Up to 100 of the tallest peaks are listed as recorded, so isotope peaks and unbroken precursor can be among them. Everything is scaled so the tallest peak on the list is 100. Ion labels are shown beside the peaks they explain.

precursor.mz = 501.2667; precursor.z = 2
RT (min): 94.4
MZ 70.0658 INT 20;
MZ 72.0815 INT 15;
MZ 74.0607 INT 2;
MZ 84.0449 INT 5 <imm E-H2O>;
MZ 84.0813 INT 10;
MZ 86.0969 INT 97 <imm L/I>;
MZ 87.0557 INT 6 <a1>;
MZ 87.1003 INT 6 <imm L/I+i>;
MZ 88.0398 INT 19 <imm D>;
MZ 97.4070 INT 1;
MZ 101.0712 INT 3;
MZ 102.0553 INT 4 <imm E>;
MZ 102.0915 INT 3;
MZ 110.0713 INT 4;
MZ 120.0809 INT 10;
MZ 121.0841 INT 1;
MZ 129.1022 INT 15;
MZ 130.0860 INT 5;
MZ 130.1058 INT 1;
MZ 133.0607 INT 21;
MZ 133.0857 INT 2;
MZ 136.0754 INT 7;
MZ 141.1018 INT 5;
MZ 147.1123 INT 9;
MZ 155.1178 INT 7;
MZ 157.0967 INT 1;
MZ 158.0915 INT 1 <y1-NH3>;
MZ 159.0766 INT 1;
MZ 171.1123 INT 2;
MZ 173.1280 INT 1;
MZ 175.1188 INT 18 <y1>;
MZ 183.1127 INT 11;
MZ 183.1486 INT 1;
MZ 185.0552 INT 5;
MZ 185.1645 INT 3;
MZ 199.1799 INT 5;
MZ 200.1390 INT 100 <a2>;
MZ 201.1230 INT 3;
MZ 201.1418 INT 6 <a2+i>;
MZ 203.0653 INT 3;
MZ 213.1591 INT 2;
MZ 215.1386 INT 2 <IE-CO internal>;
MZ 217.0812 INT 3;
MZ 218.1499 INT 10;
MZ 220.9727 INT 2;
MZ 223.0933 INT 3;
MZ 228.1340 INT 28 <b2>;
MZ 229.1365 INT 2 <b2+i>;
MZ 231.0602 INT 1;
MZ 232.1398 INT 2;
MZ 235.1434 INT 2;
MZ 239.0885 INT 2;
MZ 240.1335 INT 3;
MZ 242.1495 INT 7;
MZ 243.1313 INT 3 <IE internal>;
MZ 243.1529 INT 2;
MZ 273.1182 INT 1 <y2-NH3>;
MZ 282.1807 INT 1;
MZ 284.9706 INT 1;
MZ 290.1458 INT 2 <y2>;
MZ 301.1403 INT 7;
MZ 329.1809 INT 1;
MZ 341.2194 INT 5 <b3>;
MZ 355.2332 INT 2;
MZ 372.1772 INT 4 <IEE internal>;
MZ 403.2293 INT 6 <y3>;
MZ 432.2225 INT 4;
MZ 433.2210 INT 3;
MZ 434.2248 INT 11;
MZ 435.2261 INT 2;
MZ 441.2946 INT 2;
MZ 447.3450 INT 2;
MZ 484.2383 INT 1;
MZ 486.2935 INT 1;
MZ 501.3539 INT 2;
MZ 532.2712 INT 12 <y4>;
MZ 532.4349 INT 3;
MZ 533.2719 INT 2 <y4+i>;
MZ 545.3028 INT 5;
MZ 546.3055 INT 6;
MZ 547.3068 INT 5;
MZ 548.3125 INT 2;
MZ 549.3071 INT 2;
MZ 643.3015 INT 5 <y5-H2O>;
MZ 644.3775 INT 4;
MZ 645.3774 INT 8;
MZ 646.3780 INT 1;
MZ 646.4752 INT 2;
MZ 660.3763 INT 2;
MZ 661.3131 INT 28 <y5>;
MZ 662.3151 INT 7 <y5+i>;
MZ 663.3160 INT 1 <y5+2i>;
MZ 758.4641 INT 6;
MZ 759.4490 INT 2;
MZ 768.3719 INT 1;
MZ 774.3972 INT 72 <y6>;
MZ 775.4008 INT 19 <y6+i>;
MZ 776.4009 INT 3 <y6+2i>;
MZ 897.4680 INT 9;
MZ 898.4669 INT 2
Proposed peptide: NIIEEIDR
Match confidence: almost certain
Also possible: nothing close
Mods: none
Mass error: -0.1 ppm
Explained intensity: 60%
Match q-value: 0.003
Observed mass: 1000.519 Da
Order not fixed by the main ion series: N1-I2

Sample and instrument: The sample comes from Arabidopsis thaliana. Protease for the digest: trypsin. Acquisition details: instrument Q Exactive, fragmentation HCD.